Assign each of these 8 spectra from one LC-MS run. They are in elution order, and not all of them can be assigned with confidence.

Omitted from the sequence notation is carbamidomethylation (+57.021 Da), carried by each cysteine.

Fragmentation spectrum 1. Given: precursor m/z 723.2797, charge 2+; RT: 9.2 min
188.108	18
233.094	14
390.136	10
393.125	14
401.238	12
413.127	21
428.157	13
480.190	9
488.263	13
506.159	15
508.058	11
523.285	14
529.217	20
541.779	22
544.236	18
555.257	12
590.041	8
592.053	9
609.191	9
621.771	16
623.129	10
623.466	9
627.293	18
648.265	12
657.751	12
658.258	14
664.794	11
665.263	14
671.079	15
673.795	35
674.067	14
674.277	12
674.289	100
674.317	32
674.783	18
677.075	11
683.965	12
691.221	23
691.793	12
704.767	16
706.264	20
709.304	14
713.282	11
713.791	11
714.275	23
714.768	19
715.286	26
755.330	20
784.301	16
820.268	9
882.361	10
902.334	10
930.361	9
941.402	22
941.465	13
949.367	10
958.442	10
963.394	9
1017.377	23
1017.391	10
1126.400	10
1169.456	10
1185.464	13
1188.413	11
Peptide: MEEDGEEKSPS(ph)K
Chance of being right: 60%
Lower-ranked matches: MEEDGEEKS(ph)PSK [35%]
Ion assignments (first sequence): a2 (233.094), b3 (390.136), y4-H2O (480.190), y11++ (657.751), y11++ isotope (658.258), precursor-H3PO4++ (674.289), b6 (691.221), precursor-H2O++ (714.275), precursor-NH3++ (714.768), y6 (755.330), b7 (820.268), b8-H2O (930.361), y8 (941.402), y9-H3PO4 (958.442), b9-H2O (1017.377), y10 (1185.464)

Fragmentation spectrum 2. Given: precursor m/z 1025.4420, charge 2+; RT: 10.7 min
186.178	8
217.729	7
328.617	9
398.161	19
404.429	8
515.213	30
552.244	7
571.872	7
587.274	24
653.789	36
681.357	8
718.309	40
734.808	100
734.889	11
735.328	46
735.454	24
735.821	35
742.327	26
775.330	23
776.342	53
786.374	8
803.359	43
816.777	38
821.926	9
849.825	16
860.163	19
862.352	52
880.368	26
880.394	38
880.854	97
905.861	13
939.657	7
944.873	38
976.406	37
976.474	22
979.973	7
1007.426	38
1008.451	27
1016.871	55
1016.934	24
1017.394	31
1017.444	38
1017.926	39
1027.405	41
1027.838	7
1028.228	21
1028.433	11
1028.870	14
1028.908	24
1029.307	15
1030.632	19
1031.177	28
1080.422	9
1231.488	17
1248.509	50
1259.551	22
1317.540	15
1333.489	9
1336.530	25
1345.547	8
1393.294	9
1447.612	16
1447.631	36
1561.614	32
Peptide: GPSGTDTVSGQSNSGNN(deam)GNNGK
Chance of being right: 40%
Lower-ranked matches: GPSGTDTVSGQSNSGNNGNN(deam)GK [30%]; GPSGTDTVSGQSNSGNNGN(deam)NGK [5%]; GPSGTDTVSGQSNSGN(deam)NGNNGK [5%]
Ion assignments (first sequence): b6 (515.213), y7 (718.309), y8 (775.330), y9 (862.352), y10 (976.406), precursor-NH3++ (1016.934), precursor-NH3++ isotope (1017.444), y13-NH3 (1231.488), y13 (1248.509), y14-H2O (1317.540), b17 (1561.614)

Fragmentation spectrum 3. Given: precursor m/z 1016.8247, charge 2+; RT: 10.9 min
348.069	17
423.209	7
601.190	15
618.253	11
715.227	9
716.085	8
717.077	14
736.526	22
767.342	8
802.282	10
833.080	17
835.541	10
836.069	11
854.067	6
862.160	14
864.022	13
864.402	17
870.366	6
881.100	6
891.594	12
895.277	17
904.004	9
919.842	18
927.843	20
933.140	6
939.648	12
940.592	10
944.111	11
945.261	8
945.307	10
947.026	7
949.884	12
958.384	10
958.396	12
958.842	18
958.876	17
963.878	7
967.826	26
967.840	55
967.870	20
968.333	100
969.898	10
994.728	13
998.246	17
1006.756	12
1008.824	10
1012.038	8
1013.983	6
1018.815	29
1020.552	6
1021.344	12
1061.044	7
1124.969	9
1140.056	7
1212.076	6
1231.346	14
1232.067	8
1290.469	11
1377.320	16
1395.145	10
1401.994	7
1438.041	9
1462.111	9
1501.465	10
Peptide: REHS(ph)PDSDAY(ph)NS(ph)GDDK
Chance of being right: 25%
Lower-ranked matches: REHS(ph)PDS(ph)DAYNS(ph)GDDK [15%]; REHS(ph)PDS(ph)DAY(ph)NSGDDK [5%]
Ion assignments (first sequence): b3 (423.209), y5 (601.190), y6 (715.227), b6 (802.282), precursor-H3PO4++ (967.840), precursor-H3PO4++ isotope (968.333), y10 (1231.346), b12-H3PO4 (1501.465)

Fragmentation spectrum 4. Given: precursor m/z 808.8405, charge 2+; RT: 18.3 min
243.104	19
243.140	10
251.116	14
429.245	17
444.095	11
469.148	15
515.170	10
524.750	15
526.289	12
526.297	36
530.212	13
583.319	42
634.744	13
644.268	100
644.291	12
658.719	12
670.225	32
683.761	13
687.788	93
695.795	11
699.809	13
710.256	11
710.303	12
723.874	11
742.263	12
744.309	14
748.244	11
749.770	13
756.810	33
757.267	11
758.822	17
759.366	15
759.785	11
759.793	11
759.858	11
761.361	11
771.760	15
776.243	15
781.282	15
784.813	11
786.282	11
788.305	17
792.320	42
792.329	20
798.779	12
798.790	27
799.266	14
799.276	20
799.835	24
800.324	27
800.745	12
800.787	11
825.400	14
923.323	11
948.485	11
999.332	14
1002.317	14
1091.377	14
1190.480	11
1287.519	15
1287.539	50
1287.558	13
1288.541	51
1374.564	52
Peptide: NQSPY(ph)SNYGPPQGK
Chance of being right: 99%
Modifications: phosphorylation on Y5
Chemical formula: C67H98N19O26P
Share of listed intensity explained: 45%
Bonds covered: 8 of 13
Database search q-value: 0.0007
Specificity: one end was not made by the enzyme
Residues whose order the peaks leave open: N1-Q2, N7-Y8, P11-K14
Ion assignments: y4 (429.245), y5 (526.297), y6 (583.319), y11++ (644.268), b5 (670.225), y12++ (687.788), b6 (757.267), precursor-H3PO4++ (759.858), precursor-H2O++ (799.835), precursor-NH3++ (800.324), b9 (1091.377), y10 (1190.480), y11 (1287.539), y11 isotope (1288.541), y12 (1374.564)

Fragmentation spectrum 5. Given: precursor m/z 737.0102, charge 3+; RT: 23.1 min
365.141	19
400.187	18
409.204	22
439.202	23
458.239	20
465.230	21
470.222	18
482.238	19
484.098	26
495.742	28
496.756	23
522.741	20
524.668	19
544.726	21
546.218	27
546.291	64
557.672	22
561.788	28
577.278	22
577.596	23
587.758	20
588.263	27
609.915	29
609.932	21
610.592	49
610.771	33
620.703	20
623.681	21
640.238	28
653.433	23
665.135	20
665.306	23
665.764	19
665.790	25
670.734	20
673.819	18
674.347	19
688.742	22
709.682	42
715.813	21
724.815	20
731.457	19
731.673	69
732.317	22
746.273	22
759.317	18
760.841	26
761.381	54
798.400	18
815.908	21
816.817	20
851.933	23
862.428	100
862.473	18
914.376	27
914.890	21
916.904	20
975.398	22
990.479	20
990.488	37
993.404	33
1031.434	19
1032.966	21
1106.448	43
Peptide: VAQNS(ph)PSVENIQTSQAEQAK
Chance of being right: 75%
Lower-ranked matches: VAQNSPS(ph)VENIQTSQAEQAK [15%]
Ion assignments (first sequence): b5-H3PO4 (482.238), y9++ (495.742), y5 (546.291), y12-NH3++ (665.306), y12++ (673.819), y6 (674.347), b7-H2O (746.273), y7 (761.381), y8 (862.428), b9-NH3 (975.398), y9 (990.488), b10 (1106.448)

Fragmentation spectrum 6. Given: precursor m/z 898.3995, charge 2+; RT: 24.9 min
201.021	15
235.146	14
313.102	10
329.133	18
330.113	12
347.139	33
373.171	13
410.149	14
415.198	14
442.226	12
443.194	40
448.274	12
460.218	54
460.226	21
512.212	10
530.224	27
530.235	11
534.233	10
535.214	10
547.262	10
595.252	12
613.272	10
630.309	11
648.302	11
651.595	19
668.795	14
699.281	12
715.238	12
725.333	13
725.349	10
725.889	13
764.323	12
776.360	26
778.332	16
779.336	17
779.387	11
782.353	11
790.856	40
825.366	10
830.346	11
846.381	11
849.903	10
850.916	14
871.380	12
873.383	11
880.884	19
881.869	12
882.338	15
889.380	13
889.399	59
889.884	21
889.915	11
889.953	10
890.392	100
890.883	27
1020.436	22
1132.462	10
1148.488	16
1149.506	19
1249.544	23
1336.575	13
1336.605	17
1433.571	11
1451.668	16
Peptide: QSMISTQNQY(ph)STLSK
Chance of being right: 98%
Modifications: phosphorylation on Y10
Chemical formula: C71H119N20O30PS
Share of listed intensity explained: 52%
Bonds covered: 9 of 14
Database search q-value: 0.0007
Residues whose order the peaks leave open: Q1-S2, Y10-S11, T12-K15
Ion assignments: b3-H2O (329.133), b3-NH3 (330.113), b3 (347.139), b4-NH3 (443.194), y4 (448.274), b4 (460.226), b5-NH3 (530.224), b5 (547.262), b6 (648.302), y11++ (668.795), y12++ (725.333), b7 (776.360), y6 (778.332), y13-NH3++ (782.353), y13++ (790.856), y14-H2O++ (825.366), b8-NH3 (873.383), y7-NH3 (889.380), precursor-H2O++ (889.399), precursor-NH3++ (889.884), b8 (890.392), y8 (1020.436), y9 (1148.488), y10 (1249.544), y11 (1336.575)

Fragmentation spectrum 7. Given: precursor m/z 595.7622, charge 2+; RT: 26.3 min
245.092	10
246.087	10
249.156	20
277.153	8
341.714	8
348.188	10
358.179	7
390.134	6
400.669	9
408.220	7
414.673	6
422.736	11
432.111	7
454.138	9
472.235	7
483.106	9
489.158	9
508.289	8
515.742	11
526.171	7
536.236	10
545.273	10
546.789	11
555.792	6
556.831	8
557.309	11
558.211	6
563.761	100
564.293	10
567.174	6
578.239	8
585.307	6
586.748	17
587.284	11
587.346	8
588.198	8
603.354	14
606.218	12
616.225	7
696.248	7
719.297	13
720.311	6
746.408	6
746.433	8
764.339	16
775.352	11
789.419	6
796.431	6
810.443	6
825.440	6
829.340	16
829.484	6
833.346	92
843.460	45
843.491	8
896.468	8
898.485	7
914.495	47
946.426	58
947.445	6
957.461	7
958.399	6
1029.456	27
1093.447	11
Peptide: PM(ox)INLY(ph)TDK
Chance of being right: 99%
Modifications: oxidation on M2 and phosphorylation on Y6
Chemical formula: C49H80N11O19PS
Share of listed intensity explained: 45%
Bonds covered: 5 of 8
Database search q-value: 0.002
Residues whose order the peaks leave open: Y6-K9
Ion assignments: b2 (245.092), b3 (358.179), b4-CH4SO (408.220), a5 (557.309), precursor-CH4SO++ (563.761), b5 (585.307), precursor-H2O++ (586.748), y4-H2O (588.198), y4 (606.218), y5 (719.297), b6-CH4SO (764.339), y6 (833.346), y7 (946.426), y8-CH4SO (1029.456), y8 (1093.447)

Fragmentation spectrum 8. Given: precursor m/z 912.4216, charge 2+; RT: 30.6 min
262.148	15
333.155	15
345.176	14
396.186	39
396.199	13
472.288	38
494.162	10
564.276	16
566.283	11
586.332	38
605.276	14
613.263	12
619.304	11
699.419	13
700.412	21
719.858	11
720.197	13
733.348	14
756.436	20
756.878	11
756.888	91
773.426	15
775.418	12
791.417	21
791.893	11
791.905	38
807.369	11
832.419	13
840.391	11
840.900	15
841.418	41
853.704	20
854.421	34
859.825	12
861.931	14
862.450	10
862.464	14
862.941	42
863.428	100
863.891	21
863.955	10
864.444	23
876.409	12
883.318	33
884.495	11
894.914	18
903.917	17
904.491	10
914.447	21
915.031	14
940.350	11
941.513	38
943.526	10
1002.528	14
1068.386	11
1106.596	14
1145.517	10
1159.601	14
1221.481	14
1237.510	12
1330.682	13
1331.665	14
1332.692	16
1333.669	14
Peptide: PQTS(ph)PEYGQGINPISR
Chance of being right: 85%
Lower-ranked matches: PQT(ph)SPEYGQGINPISR [10%]
Modifications: phosphorylation on S4
Chemical formula: C75H119N22O29P
Share of listed intensity explained: 35%
Bonds covered: 9 of 15
Residues whose order the peaks leave open: Q2-S4, P5-Y7, P13-I14, S15-R16
Ion assignments (first sequence): y2 (262.148), b4-H3PO4 (396.186), y4 (472.288), b4 (494.162), y5 (586.332), y6 (699.419), y7 (756.436), precursor-H3PO4++ (863.428), y15++ (863.891), b7 (883.318), y8 (884.495), precursor-NH3++ (903.917), b8 (940.350), y9 (941.513), b9 (1068.386), b11-NH3 (1221.481), y12 (1330.682)

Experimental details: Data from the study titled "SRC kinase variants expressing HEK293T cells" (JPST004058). Biological source: Homo sapiens. Sample conditions: strain: HEK293T; material: cell lysate; extract: TiO2 phosphopeptide enrichment. Protease used: trypsin.